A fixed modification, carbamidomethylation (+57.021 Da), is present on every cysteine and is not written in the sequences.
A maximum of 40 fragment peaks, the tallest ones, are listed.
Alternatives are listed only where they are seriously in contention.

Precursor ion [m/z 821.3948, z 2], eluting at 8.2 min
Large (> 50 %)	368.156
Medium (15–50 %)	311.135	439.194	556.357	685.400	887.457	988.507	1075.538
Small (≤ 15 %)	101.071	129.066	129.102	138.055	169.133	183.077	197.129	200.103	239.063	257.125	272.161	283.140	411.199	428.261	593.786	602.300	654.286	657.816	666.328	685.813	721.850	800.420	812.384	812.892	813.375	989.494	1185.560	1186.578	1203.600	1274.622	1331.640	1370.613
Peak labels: 101.071 -> imm. Q; 129.066 -> int(GA); 169.133 -> int(PV-CO); 183.077 -> b2; 197.129 -> int(PV); 200.103 -> int(AQ); 257.125 -> int(AQG); 272.161 -> y3; 283.140 -> a3; 311.135 -> b3; 368.156 -> b4; 411.199 -> a5; 428.261 -> y4; 439.194 -> b5; 556.357 -> y5; 593.786 -> y11-NH3^2+; 602.300 -> y11^2+; 654.286 -> b7; 657.816 -> y13-NH3^2+; 666.328 -> y13^2+; 685.400 -> y6; 685.813 -> b13^2+; 721.850 -> y14-NH3^2+; 800.420 -> y7; 812.384 -> prec-H2O^2+; 812.892 -> prec-NH3^2+; 887.457 -> y8; 988.507 -> y9; 1075.538 -> y10; 1186.578 -> y11-NH3; 1203.600 -> y11; 1274.622 -> y12; 1331.640 -> y13; 1370.613 -> b13
What it could be:
  [Gln->pyro-Glu]-QAQGAQSTSDEKRPVG [almost certain]
Molecular formula: C66H108N22O27; Monoisotopic mass: 1640.7754 Da; Species: Homo sapiens; Order not shown by the fragments: Q1-A2, P14-G16

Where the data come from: This one is from Homo sapiens. Conditions of this sample: run type: fraction series; material: post-mortem brain tissue; clinical group: dementia; fraction: ERLIC fraction 11. Precursor fragmentation: HCD.